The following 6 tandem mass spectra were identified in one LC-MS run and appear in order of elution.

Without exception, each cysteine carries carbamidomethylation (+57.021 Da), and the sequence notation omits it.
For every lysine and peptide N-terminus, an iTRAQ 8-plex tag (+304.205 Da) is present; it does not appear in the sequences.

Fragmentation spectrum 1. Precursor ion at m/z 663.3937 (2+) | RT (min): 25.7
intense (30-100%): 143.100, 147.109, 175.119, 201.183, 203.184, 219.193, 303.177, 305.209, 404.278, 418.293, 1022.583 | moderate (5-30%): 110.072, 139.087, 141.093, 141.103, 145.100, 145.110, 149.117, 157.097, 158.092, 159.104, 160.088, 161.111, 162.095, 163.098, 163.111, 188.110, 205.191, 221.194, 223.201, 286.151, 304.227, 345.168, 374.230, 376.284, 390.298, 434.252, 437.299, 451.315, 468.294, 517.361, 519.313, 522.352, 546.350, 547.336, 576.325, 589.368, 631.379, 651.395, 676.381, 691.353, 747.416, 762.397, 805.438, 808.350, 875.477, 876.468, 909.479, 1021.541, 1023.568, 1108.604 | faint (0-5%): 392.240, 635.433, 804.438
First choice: VGDDIAK
Assignment confidence: high
Close rivals: nothing close
Precursor mass error: -6.3 ppm
Order not fixed by the main ion series: G2-D3
Peak identities:
- b1, 404.278
- intact tag, 305.209
- y1, 451.315
- b4, 691.353
- a1, 376.284
- b3, 576.325
- y2, 522.352
- b6, 875.477
- b5, 804.438
- y3, 635.433

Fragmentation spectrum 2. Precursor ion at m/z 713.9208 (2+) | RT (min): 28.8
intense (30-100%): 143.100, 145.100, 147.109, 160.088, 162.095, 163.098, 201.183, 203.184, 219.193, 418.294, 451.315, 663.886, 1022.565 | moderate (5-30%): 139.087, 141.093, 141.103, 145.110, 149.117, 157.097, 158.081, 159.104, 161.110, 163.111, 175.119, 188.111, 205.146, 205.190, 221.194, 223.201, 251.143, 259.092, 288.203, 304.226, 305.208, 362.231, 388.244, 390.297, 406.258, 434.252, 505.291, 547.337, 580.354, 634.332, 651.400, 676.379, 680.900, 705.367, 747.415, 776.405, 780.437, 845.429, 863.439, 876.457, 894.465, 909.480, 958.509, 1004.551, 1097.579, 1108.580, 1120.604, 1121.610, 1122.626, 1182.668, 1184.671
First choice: EAEAASIK
Assignment confidence: high
Close rivals: nothing close
Precursor mass error: -1.3 ppm
Order not fixed by the main ion series: none
Peak identities:
- y1, 451.315
- b1, 434.252
- b3, 634.332
- b4, 705.367
- b6-H2O, 845.429
- b2, 505.291
- b5, 776.405
- a1, 406.258
- b6, 863.439
- b7-H2O, 958.509
- y5-H2O 2+, 388.244

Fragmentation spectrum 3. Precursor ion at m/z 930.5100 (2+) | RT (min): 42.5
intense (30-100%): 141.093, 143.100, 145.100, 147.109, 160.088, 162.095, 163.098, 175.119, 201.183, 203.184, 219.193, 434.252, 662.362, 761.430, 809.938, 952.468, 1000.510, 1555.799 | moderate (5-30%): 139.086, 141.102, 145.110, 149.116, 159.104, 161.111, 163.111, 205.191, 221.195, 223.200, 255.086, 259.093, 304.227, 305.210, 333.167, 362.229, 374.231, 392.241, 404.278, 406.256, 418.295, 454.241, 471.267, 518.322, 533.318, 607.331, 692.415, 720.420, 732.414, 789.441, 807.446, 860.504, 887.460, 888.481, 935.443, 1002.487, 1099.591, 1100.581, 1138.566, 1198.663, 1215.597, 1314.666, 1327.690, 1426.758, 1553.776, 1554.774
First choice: EVEVVASTAAGAPAQR
Assignment confidence: high
Close rivals: nothing close
Precursor mass error: -0.1 ppm
Order not fixed by the main ion series: A6-A12, P13-Q15
Peak identities:
- b1, 434.252
- b3, 662.362
- y1, 175.119
- y11, 1000.510
- b4, 761.430
- b2, 533.318
- intact tag, 305.210
- y12, 1099.591
- y15, 1426.758
- y4, 471.267
- y14, 1327.690
- b5, 860.504
- y4-NH3, 454.241
- y13, 1198.663
- a1, 406.256
Further peaks fit a co-eluting peptide: STGGISVPGPMGPSGPR [z=2] - b4 607.331, b5 720.420, b6 807.446, y10 952.468, y12 1138.566

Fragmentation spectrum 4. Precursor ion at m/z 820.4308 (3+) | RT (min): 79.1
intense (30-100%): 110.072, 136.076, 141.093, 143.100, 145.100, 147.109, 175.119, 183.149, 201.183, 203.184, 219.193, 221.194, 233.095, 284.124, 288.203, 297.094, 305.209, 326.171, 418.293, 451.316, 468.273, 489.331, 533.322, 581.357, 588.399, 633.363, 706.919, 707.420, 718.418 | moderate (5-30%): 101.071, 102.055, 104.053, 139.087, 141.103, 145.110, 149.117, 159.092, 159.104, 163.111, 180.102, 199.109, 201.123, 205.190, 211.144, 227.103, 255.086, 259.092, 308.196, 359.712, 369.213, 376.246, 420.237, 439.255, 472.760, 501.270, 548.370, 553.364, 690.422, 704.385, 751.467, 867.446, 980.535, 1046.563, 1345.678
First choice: YLHPEGLPSDYTISFLFR
Assignment confidence: high
Close rivals: nothing close
Precursor mass error: -5.4 ppm
Order not fixed by the main ion series: P4-E5, P8-D10, Y11-F17
Peak identities:
- immonium H, 110.072
- immonium Y, 136.076
- b2, 581.357
- internal PEG, 284.124
- intact tag, 305.209
- b1, 468.273
- b3, 718.418
- y1, 175.119
- a3, 690.422
- b6 2+, 501.270
- b3 2+, 359.712
- y11, 1345.678
- y8, 1046.563
- a2, 553.364
- b5 2+, 472.760
- immonium E, 102.055

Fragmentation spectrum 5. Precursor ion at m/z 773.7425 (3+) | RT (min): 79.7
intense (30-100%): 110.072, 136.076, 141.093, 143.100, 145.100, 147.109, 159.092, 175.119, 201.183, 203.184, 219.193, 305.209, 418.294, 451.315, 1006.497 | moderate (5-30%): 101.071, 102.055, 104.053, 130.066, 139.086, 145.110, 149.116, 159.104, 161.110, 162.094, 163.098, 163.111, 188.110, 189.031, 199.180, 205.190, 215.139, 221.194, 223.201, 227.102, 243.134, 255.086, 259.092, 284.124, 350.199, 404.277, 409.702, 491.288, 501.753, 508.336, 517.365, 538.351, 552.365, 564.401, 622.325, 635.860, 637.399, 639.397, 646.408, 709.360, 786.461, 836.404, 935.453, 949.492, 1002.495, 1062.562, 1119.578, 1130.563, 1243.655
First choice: WMSPEAILEGDFSTK
Assignment confidence: very high
Close rivals: nothing close
Precursor mass error: -0.9 ppm
Order not fixed by the main ion series: P4-E5, L8-D11
Peak identities:
- y1, 451.315
- immonium W, 159.092
- intact tag, 305.209
- b6, 1006.497
- b3, 709.360
- y3, 639.397
- immonium E, 102.055
- b7, 1119.578
- immonium M, 104.053
- b1, 491.288
- b5, 935.453
- y2, 552.365
- b2, 622.325
- y4, 786.461

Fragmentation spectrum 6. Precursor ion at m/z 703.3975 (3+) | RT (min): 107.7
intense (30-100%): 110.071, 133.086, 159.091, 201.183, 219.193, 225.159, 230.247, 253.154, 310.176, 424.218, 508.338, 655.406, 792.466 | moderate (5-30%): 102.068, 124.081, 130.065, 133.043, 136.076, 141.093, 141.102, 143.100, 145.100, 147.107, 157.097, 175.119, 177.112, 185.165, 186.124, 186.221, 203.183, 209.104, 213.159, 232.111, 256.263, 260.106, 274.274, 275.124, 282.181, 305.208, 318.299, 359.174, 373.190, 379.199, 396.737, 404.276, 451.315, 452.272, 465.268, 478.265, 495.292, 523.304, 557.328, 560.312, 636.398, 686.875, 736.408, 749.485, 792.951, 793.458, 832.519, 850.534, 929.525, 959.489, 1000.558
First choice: FALITWIGENVSGLQR
Assignment confidence: high
Close rivals: nothing close
Precursor mass error: -1.2 ppm
Order not fixed by the main ion series: F1-L3, W6-I7, G8-V11, S12-Q15
Peak identities:
- immonium W, 159.091
- b3, 636.398
- y9, 959.489
- b5-H2O, 832.519
- y5, 560.312
- y1, 175.119
- b4, 749.485
- b5, 850.534

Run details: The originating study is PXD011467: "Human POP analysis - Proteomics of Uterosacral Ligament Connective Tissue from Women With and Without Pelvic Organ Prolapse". The sample was prepared from Homo sapiens. Tissue ground in liquid nitrogen, extracted in SDS/DTT/Tris buffer at 95 °C with sonication, tryptic digestion, iTRAQ labelling, LC-MS/MS on a Q Exactive. Sample conditions: material: uterosacral ligament connective tissue. The digesting enzyme was trypsin. Instrument | Q Exactive.